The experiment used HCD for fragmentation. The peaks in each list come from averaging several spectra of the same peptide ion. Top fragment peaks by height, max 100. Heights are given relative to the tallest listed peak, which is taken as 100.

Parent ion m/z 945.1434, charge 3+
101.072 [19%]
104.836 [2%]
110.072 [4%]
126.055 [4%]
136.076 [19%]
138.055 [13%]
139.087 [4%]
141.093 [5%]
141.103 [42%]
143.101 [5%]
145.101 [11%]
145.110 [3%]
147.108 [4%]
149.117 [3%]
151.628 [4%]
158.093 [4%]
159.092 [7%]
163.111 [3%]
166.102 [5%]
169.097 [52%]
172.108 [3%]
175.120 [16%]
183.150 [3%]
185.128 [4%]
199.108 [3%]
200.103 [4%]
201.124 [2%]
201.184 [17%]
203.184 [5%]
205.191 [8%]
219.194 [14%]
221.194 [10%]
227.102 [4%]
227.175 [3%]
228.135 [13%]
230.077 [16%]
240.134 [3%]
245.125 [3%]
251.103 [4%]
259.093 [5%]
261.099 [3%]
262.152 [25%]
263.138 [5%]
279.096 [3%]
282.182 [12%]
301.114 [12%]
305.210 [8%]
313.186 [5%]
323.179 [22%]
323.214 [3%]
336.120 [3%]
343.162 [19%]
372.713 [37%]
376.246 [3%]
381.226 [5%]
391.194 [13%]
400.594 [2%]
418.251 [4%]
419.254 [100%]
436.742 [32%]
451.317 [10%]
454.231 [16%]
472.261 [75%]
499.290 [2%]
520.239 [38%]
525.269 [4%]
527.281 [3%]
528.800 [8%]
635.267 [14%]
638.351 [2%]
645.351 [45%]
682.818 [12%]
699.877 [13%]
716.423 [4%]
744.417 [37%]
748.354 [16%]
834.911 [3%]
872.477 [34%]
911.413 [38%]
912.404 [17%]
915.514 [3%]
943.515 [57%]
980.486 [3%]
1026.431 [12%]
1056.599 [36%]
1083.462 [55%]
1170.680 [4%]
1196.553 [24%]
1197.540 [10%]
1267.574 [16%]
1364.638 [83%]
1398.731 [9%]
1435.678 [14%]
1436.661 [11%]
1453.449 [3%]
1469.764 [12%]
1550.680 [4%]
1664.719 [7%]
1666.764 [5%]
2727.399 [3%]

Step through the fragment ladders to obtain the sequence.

With a charge of 3+, the precursor at m/z 945.1434 amounts to 2832.408 Da as a neutral molecule.

y ladder as read from the C-terminus, with water plus a proton (19.018) as the base:
y1 175.120: +156.102 = R
y2 262.152: +87.032 = S
y3 391.194: +129.042 = E
y4 520.239: +129.045 = E
y5 635.267: +115.028 = D
y6 748.354: +113.087 = L/I
y7 911.413: +163.059 = Y
y8 1026.431: +115.018 = D
y9 1083.462: +57.031 = G
y10 1196.553: +113.091 = L/I
y11 1267.574: +71.021 = A
y12 1364.638: +97.064 = P
y13 1435.678: +71.040 = A
End of the y ladder to MH+: 1397.74 = an unassigned stretch

b series (read from the N-terminus; start 1.007, a proton):
b1 419.254: +418.247 = N with the terminal +304.21
b3 645.351: +226.097 = a gap consistent with E + P
b4 744.417: +99.066 = V
b5 872.477: +128.060 = Q
b6 943.515: +71.038 = A
b7 1056.599: +113.084 = L/I

Between the cleavages of b 1056.599 and y 1435.678, by the precursor mass: 342.15 = an unassigned stretch

These singly charged ions give only part of the sequence: (+304.21)-N[226.097 Da]VQAL[342.15 Da]APALGDYLDEESR. Any L could be I.

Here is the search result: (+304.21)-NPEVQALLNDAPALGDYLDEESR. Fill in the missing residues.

PE accounts for the 226.097 gap (calc. 226.095).
LND accounts for the 342.15 gap (calc. 342.154).
Calculated mass 2832.408 Da; observed 2832.408 Da.

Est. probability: 99%
Assigned peaks: imm(Q) 101.072, imm(Y) 136.076, int(AP-CO) 141.103, y_1-NH3 158.093, int(AP) 169.097, int(QA-CO) 172.108, y_1 175.120, int(AL) 185.128, int(PE-CO) 199.108, int(QA) 200.103, int(PE) 227.102, int(LL) 227.175, int(VQ) 228.135, int(ND) 230.077, int(APA) 240.134, y_2-NH3 245.125, int(DY-CO) 251.103, int(EE) 259.093, y_2 262.152, int(DY) 279.096, int(PAL) 282.182, int(NDA) 301.114, whole tag 305.210, int(QAL) 313.186, int(GDY) 336.120, int(LND) 343.162, y_3 391.194, b_1 419.254, int(PEVQ) 454.231, b_2-NH3 499.290, y_4 520.239, int(PEVQA) 525.269, y_5 635.267, int(PEVQAL) 638.351, b_3 645.351, y_12++ 682.818, a_4 716.423, b_4 744.417, y_6 748.354, b_5 872.477, y_7 911.413, y_7 M+1 912.404, a_6 915.514, b_6 943.515, y_8 1026.431, b_7 1056.599, y_9 1083.462, y_10 1196.553, y_10 M+1 1197.540, y_11 1267.574, y_12 1364.638, b_10 1398.731, y_13 1435.678, y_13 M+1 1436.661, b_11 1469.764, y_14 1550.680, y_15 1664.719